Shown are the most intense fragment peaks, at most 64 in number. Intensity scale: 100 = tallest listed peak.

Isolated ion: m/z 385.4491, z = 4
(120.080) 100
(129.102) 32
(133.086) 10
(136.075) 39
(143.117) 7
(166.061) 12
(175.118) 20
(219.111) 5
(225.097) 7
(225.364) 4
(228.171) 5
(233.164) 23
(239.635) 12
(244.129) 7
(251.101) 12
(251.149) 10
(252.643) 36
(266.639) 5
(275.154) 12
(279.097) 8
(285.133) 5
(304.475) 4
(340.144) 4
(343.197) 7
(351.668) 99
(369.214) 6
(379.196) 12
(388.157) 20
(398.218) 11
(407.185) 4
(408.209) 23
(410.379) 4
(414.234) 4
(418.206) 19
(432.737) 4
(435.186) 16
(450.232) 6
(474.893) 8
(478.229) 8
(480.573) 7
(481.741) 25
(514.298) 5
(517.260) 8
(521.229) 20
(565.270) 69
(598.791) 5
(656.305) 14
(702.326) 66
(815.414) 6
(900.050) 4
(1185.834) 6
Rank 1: VKDYAFIHFNER
Confidence: high
Modifications: none
Elemental formula: C72H103N19O19
Calculated monoisotopic mass: 1537.7678 Da
Error: -0.3 ppm
Backbone bonds with an ion: 10 of 11
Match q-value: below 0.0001
Protein: RRM domain-containing protein (hrpr-1, Q9NLD1)
Protein's organism: Caenorhabditis elegans
Residues the ladder does not order: N10-E11
Marked peaks: imm(F) = 120.080, y5++ = 351.668, y4 = 565.270, y5 = 702.326, imm(Y) = 136.075, y7++ = 481.741, y6++ = 408.209, y1 = 175.118, y3 = 418.206, y10++ = 656.305, internal-DY-CO = 251.101, internal-FIH = 398.218, internal-IH = 251.149, y8++ = 517.260, internal-KDYA = 478.229, internal-DY = 279.097, b3 = 343.197, y11+++ = 480.573, internal-KD = 244.129, y6 = 815.414, y9++ = 598.791, internal-HF = 285.133, internal-AF = 219.111, b2 = 228.171

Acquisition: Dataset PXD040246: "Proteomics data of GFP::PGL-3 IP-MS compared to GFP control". Organism of origin: Caenorhabditis elegans. Conditions of this sample: material: embryos; treatment: heat stress (26 °C); extract: GFP-Trap immunoprecipitation. Protease for the digest: trypsin. Data were collected with HCD fragmentation on Orbitrap Exploris 480.